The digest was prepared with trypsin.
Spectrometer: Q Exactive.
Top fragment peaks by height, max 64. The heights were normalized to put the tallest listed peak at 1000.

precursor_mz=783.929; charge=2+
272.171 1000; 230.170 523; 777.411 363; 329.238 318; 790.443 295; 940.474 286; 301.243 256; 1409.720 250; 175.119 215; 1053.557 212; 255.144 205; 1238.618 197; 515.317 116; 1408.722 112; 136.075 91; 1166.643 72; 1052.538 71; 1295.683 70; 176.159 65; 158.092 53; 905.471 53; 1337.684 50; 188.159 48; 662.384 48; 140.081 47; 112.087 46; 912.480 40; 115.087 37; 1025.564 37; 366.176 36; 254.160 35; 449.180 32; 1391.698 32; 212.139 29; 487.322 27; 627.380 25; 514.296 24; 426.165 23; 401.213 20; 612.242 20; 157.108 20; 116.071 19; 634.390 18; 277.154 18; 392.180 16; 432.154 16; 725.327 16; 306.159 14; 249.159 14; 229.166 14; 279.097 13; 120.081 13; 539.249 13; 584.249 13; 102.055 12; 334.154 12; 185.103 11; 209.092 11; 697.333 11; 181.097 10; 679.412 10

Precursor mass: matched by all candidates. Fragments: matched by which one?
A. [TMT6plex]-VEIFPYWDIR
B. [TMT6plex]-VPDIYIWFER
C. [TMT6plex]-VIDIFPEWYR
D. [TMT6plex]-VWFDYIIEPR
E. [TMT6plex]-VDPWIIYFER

The answer is D. Matched b and y ions: 3 for A, 3 for B, 3 for C, 17 for D and 3 for E.

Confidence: 0.99
Peaks accounted for:
  102.055 imm(E)
  112.087 imm(R-NH3)
  120.081 imm(F)
  136.075 imm(Y)
  157.108 y1-H2O
  158.092 y1-NH3
  175.119 y1
  230.170 intact tag
  249.159 int. YI-CO
  254.160 y2-H2O
  255.144 y2-NH3
  272.171 y2
  277.154 int. YI
  279.097 int. DY
  301.243 a1
  306.159 int. WF-CO
  329.238 b1
  334.154 int. WF
  392.180 int. DYI
  401.213 y3
  426.165 int. FDY
  449.180 int. WFD
  487.322 a2
  514.296 y4
  515.317 b2
  539.249 int. FDYI
  612.242 int. WFDY
  627.380 y5
  634.390 a3
  662.384 b3
  777.411 b4
  790.443 y6
  905.471 y7
  912.480 a5
  940.474 b5
  1025.564 a6
  1052.538 y8
  1053.557 b6
  1166.643 b7
  1238.618 y9
  1295.683 b8